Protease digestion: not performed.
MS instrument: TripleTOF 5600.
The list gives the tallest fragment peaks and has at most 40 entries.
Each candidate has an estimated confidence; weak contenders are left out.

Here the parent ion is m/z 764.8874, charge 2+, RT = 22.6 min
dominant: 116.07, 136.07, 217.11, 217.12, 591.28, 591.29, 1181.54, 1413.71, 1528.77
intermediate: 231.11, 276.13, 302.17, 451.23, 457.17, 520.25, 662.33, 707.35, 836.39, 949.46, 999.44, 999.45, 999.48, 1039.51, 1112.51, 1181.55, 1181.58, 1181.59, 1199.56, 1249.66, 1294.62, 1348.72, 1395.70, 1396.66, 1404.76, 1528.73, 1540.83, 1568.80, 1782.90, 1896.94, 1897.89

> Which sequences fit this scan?
NNKYAASSYLSLTP
Estimated probability: 99%

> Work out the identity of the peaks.
116.07 [y1], 136.07 [Y immonium], 217.12 [y2], 302.17 [internal SLT], 520.25 [b4], 591.28 [b11-H2O 2+], 591.29 [b5], 662.33 [b6], 707.35 [b13 2+], 836.39 [b8], 999.45 [b9], 1181.55 [b11-H2O], 1199.56 [b11], 1294.62 [b12-H2O], 1395.70 [b13-H2O], 1396.66 [b13-NH3], 1413.71 [b13], 1528.77 [precursor]

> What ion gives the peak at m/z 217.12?
The peak at m/z 217.12 comes from y2, that is, the last 2 residues (TP), charge 1+.

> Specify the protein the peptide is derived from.
Immunoglobulin lambda-1 light chain (P0DOX8), residues 173 to 186 (other genes whose proteins hold it: 7).

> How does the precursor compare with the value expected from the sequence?
The m/z calculates to 764.8857, so the error is +2.2 ppm.